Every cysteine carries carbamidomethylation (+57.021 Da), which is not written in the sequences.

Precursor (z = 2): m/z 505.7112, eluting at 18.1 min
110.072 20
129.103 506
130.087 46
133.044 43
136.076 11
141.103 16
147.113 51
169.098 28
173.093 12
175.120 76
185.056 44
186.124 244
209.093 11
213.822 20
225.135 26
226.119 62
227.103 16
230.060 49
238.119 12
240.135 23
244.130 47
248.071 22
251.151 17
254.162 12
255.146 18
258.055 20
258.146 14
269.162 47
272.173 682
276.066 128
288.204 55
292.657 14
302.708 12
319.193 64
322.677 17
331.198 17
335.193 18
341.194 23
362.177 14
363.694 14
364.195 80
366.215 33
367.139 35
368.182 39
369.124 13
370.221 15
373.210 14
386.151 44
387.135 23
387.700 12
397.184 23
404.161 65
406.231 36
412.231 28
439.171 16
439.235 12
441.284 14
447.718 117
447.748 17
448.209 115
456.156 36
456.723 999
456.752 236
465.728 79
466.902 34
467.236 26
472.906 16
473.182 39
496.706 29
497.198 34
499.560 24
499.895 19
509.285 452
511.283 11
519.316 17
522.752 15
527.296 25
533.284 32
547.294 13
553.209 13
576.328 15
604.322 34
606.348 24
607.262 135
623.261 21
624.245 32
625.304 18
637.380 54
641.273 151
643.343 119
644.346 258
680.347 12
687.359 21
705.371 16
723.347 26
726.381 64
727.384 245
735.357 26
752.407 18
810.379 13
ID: CDKPAS(ph)PR
Match confidence: 99%
Formula: C37H64N13O16PS
Calculated mass: 1009.4052 Da
Precursor mass error: +2.6 ppm
Explained intensity: 49%
Backbone bonds with an ion: 5 of 7
Protein match: Disks large homolog 2 (DLG2, Q15700)
Location: 355-362
Stretches of unproven order: C1-D2, P4-A5
Fragment annotation:
| m/z | ion |
|---|---|
| 175.120 | y1 +R |
| 272.173 | y2 +P |
| 439.171 | y3 +S(ph) |
| 607.262 | y5 +PA |
| 735.357 | y6 +K |
| 368.182 | y6++ |
| 276.066 | b2 +CD |
| 404.161 | b3 +K |
| 254.162 | y2-H2O |
| 255.146 | y2-NH3 |
| 341.194 | y3-H3PO4 |
| 412.231 | y4-H3PO4 |
| 509.285 | y5-H3PO4 |
| 637.380 | y6-H3PO4 |
| 319.193 | y6-H3PO4++ |
| 752.407 | y7-H3PO4 |
| 258.055 | b2-H2O |
| 386.151 | b3-H2O |
| 387.135 | b3-NH3 |
| 641.273 | b6-H3PO4 |
| 133.044 | a1 |
| 248.071 | a2 |
| 456.723 | precursor-H3PO4++ |
| 496.706 | precursor-H2O++ |
| 497.198 | precursor-NH3++ |
| 141.103 | internal PA-CO |
| 169.098 | internal PA |
| 244.130 | internal DK |

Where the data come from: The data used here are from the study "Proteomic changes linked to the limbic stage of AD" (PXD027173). The sample comes from Homo sapiens. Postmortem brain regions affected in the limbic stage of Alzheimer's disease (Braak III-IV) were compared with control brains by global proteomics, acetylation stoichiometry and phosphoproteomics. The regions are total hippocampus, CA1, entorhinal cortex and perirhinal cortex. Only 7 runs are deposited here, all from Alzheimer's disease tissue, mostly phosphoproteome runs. Sample details: material: brain tissue, perirhinal cortex; clinical group: Alzheimer's disease (Braak stage III-IV); extract: Fe(III)-IMAC phosphopeptide enrichment. The digesting enzyme was trypsin. For these measurements the instrument was Q Exactive HF and fragmentation was done by HCD.